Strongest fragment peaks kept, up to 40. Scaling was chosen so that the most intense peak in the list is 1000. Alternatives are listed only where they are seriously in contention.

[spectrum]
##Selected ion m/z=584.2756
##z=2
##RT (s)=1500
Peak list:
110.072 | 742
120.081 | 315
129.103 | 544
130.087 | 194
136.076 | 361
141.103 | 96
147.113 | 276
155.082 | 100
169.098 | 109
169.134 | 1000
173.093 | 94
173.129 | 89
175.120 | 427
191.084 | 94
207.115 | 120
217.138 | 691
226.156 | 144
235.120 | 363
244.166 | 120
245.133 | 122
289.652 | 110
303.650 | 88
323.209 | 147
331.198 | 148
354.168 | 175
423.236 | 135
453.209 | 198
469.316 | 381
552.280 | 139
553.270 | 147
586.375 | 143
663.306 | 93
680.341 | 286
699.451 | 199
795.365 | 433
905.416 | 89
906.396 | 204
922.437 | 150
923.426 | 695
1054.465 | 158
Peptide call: LMQDQETFR
P(correct): 99%
Theoretical neutral mass: 1166.5390 Da | Error: -2.0 ppm | Matched intensity: 39% | Cleavages seen: 7 of 8 | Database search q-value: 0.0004 | Neutral mass: 1166.537 Da | Order not shown by the fragments: T7-F8
Fragment assignments: 175.120 y1+, 423.236 y3+, 552.280 y4+, 680.341 y5+, 795.365 y6+, 923.426 y7+, 1054.465 y8+, 245.133 b2+, 663.306 y5-NH3+, 905.416 y7-H2O+, 906.396 y7-NH3+, 453.209 y7-H2O++, 217.138 a2+, 120.081 immonium F

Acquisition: Protease used: trypsin. Precursor fragmentation: HCD.